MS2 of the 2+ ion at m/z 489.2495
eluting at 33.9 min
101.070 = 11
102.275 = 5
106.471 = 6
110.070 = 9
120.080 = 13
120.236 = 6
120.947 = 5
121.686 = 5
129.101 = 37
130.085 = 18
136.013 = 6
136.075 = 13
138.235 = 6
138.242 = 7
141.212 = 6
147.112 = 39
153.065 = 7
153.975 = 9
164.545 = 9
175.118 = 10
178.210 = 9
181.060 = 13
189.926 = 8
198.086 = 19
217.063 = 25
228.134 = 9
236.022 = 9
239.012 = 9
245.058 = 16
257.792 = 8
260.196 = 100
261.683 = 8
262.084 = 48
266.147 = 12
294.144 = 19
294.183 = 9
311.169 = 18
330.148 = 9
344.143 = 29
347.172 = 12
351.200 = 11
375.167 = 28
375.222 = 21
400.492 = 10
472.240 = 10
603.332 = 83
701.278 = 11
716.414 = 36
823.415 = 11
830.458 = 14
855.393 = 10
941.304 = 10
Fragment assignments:
| m/z | ion |
|---|---|
| 260.196 | y2 |
| 603.332 | y5 |
| 262.084 | b2 |
| 147.112 | y1 |
| 129.101 | y1-H2O |
| 716.414 | y6 |
| 344.143 | LDD internal |
| 375.167 | b3 |
| 375.222 | y3 |
| 198.086 | b2-CH4SO |
| 130.085 | y1-NH3 |
| 311.169 | b3-CH4SO |
| 245.058 | b2-NH3 |
| 830.458 | y7 |
| 347.172 | a3 |
| 701.278 | b6-NH3 |
| 472.240 | y4-H2O |
| 228.134 | NI internal |
Putative IDs:
1. M[Oxidation]NILDDLK - firm
Explained intensity: 63%
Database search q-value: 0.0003
Protein's organism: Flavobacterium johnsoniae
Residues whose order the peaks leave open: L4-D5

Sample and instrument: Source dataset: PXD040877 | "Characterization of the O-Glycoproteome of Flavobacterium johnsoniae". Organism of origin: Flavobacterium johnsoniae UW101. Protease: trypsin. Data acquired on Orbitrap Fusion Lumos.